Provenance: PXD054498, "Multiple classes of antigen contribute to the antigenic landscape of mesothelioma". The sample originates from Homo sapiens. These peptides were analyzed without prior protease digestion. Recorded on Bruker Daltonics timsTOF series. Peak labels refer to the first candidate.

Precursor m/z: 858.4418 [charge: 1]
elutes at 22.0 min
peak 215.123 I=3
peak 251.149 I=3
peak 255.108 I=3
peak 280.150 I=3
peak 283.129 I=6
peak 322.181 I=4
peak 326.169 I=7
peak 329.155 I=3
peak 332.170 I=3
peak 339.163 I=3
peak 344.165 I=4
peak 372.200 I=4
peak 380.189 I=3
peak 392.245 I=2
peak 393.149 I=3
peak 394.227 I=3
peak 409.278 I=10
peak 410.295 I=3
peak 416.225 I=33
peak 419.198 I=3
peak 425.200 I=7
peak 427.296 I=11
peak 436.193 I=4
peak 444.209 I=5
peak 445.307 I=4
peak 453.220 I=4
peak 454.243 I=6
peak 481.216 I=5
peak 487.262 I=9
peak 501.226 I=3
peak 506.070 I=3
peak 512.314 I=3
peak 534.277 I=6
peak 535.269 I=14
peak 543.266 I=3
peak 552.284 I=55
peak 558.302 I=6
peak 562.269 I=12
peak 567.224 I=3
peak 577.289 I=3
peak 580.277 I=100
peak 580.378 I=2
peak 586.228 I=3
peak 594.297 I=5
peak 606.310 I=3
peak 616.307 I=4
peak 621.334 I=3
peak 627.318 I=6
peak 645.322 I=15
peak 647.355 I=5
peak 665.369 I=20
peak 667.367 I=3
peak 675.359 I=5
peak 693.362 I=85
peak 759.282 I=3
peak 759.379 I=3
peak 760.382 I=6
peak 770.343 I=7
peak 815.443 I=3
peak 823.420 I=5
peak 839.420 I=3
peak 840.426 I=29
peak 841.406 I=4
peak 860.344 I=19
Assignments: b6 = 580.277, b7 = 693.362, a6 = 552.284, y3 = 416.225, precursor-H2O = 840.426, a7 = 665.369, y6 = 645.322, b6-H2O = 562.269, y4 = 487.262, b5-H2O = 425.200, y5 = 558.302, y6-H2O = 627.318, b7-H2O = 675.359, precursor-NH3 = 841.406, int(AHL) = 322.181, y7 = 759.379, int(HL) = 251.149
Top candidate: VNSAAHLF
Chance of being right: 0.99
Other candidates: none found
Precursor error: -5.9 ppm; Matched intensity: 65%; Precursor neutral mass: 857.435 Da; Order not shown by the fragments: none